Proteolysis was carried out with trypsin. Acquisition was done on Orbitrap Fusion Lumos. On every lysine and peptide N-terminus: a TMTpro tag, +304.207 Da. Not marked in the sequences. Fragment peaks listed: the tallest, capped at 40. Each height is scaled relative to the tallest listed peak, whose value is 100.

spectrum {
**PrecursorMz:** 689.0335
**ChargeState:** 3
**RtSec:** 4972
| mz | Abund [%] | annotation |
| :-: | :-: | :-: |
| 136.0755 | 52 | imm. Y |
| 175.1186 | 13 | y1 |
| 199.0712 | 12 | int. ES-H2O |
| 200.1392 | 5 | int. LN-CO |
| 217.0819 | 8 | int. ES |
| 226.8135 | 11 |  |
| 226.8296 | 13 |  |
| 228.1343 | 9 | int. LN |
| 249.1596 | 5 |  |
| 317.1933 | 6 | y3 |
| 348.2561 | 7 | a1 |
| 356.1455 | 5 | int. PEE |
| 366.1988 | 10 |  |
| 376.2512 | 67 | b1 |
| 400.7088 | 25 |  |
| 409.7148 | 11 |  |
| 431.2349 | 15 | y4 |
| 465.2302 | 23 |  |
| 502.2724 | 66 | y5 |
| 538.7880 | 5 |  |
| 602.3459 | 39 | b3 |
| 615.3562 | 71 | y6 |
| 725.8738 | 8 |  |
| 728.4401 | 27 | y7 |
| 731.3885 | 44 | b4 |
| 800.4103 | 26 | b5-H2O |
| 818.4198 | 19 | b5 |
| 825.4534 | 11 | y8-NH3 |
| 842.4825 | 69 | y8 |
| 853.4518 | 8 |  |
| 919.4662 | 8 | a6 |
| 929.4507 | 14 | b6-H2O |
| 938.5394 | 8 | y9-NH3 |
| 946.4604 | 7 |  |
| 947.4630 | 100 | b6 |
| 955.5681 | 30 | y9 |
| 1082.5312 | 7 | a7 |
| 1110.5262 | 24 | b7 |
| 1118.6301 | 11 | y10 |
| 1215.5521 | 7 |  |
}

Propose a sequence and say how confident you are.
APEESEYLNLIANAAR
Confidence: 0.99
Runners-up: none in contention